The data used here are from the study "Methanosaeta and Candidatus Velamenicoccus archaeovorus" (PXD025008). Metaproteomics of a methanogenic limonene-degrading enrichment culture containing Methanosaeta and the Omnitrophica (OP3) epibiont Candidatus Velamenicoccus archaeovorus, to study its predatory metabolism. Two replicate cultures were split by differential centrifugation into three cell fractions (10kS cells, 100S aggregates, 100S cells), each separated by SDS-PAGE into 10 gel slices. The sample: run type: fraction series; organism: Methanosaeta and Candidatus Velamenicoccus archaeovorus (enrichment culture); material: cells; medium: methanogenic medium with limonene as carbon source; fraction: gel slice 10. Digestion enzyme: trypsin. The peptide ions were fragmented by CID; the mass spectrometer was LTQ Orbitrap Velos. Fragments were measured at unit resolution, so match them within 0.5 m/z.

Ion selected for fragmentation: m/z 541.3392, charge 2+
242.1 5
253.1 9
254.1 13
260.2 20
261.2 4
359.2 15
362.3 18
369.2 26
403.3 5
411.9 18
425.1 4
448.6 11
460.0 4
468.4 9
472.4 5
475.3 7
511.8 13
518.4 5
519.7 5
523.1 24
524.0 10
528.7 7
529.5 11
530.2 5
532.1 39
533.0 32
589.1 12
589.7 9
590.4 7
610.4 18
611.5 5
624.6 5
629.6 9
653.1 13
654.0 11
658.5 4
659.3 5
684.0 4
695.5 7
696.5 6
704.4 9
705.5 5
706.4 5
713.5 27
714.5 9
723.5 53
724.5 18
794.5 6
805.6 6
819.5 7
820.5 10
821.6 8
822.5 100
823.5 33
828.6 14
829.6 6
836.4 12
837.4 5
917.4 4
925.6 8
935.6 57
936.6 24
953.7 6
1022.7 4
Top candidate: RPDQIIVLK
Estimated probability: 99%
Modifications: none
Calculated monoisotopic mass: 1080.6655 Da
Bonds covered: 7 of 8
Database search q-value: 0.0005
Order not shown by the fragments: Q4-I5
Peak assignments:
b2 254.1
y2 260.2
y3 359.2
b6++ 362.3
b3 369.2
b7++ 411.9
b8++ 468.4
y4 472.4
prec-H2O++ 532.1
b5 610.4
b5 13C 611.5
y6 713.5
y6 13C 714.5
b6 723.5
b6 13C 724.5
a7 794.5
b7-NH3 805.6
b7 822.5
b7 13C 823.5
y7 828.6
y7 13C 829.6
y8 925.6
b8 935.6
b8 13C 936.6